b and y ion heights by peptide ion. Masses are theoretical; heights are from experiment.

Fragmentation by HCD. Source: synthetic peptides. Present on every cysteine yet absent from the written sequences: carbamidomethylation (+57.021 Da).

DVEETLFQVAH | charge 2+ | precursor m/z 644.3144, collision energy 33
(215.103,100) [b2]
(156.077,85) [y1]
(601.309,71) [y5]
(227.114,67) [y2]
(326.182,49) [y3]
(344.145,39) [b3]
(815.441,28) [y7]
(454.241,27) [y4]
(714.393,24) [y6]
(1073.526,17) [y9]
(944.484,16) [y8]
(473.188,8) [b4]
(574.235,6) [b5]
(301.158,2) [y5 2+]
(357.700,2) [y6 2+]
(687.320,2) [b6]
(408.224,1) [y7 2+]

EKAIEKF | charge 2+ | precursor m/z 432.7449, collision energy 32
(166.086,100) [y1]
(294.181,72) [y2]
(607.345,63) [y5]
(258.145,40) [b2]
(423.224,37) [y3]
(329.182,21) [b3]
(536.308,21) [y4]
(350.205,16) [b6 2+]
(368.224,14) [y6 2+]
(442.266,14) [b4]
(699.404,12) [b6]
(735.440,9) [y6]

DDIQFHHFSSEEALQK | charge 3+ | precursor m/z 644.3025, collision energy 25
(730.352,100) [y12 2+]
(794.381,96) [y13 2+]
(772.326,77) [b13 2+]
(850.923,54) [y14 2+]
(656.818,48) [y11 2+]
(231.061,35) [b2]
(891.442,35) [y8]
(893.390,35) [b7]
(147.113,29) [y1]
(344.145,29) [b3]
(588.288,29) [y10 2+]
(736.807,29) [b12 2+]
(520.733,27) [b8 2+]
(564.249,25) [b9 2+]
(828.868,25) [b14 2+]
(275.171,19) [y2]
(804.410,19) [y7]
(447.199,15) [b7 2+]
(1038.510,15) [y9]
(459.293,13) [y4]
(588.335,13) [y5]
(892.897,13) [b15 2+]
(1175.569,13) [y10]
(472.204,12) [b4]
(672.286,12) [b11 2+]
(717.378,12) [y6]
(388.255,10) [y3]
(756.331,10) [b6]
(519.759,8) [y9 2+]
(607.765,8) [b10 2+]
(908.437,8) [y15 2+]
(619.272,6) [b5]

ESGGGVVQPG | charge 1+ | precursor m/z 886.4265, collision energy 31
(487.215,100) [b6]
(586.283,57) [b7]
(173.092,51) [y2]
(714.342,41) [b8]
(388.146,24) [b5]
(301.151,18) [y3]
(331.125,4) [b4]
(217.082,2) [b2]
(274.103,2) [b3]
(811.394,2) [b9]

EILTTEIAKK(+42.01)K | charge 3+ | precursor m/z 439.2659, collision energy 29
(480.790,100) [y8 2+]
(430.266,46) [y7 2+]
(537.332,45) [y9 2+]
(516.350,23) [y4]
(629.434,21) [y5]
(758.477,18) [y6]
(859.525,14) [y7]
(317.218,9) [y2]
(379.742,9) [y6 2+]
(445.313,7) [y3]
(243.134,5) [b2]
(315.221,5) [y5 2+]
(147.113,4) [y1]
(960.572,3) [y8]

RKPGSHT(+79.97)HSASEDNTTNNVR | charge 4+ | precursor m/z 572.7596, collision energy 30
(603.321,100) [y5]
(502.273,87) [y4]
(735.810,40) [b13 2+]
(792.831,38) [b14 2+]
(490.876,31) [b13 3+]
(704.369,27) [y6]
(388.230,19) [y3]
(678.296,17) [b12 2+]
(528.890,16) [b14 3+]
(175.119,14) [y1]
(562.572,14) [b15 3+]
(570.259,13) [b10 2+]
(534.740,10) [b9 2+]
(452.533,9) [b12 3+]
(818.411,8) [y7]
(285.203,7) [b2]
(302.164,7) [y5 2+]
(274.187,6) [y2]
(663.369,6) [b6]
(332.188,5) [b6 2+]
(352.688,5) [y6 2+]
(613.775,5) [b11 2+]
(813.331,5) [y14 2+]
(409.519,4) [b11 3+]
(844.383,4) [b7]
(843.355,3) [b15 2+]
(933.438,3) [y8]
(356.829,2) [b9 3+]
(380.508,2) [b10 3+]
(409.709,2) [y7 2+]

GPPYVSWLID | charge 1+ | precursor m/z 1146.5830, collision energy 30
(514.266,100) [b5]
(415.198,71) [b4]
(900.461,49) [b8]
(252.134,34) [b3]
(155.081,29) [b2]
(601.298,29) [b6]
(787.377,25) [b7]

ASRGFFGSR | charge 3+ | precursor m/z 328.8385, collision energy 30
(319.172,100) [y3]
(457.236,50) [y8 2+]
(466.241,31) [y4]
(175.119,27) [y1]
(519.267,27) [b5]
(158.092,13) [b3 2+]
(262.151,13) [y2]
(372.199,11) [b4]
(670.331,10) [y6]
(413.720,6) [y7 2+]
(315.178,5) [b3]
(233.624,2) [y4 2+]
(613.309,2) [y5]

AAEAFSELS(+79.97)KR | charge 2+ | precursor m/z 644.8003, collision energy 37
(143.081,100) [b2]
(272.124,93) [b3]
(175.119,62) [y1]
(343.161,28) [b4]
(303.214,22) [y2]
(799.371,12) [y6]
(946.439,5) [y7]
(470.212,4) [y3]

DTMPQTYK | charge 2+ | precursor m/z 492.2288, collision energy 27
(636.335,100) [y5]
(767.376,28) [y6]
(217.082,22) [b2]
(318.671,10) [y5 2+]
(384.191,10) [y6 2+]
(411.224,7) [y3]
(539.282,3) [y4]
(147.113,2) [y1]
(310.176,2) [y2]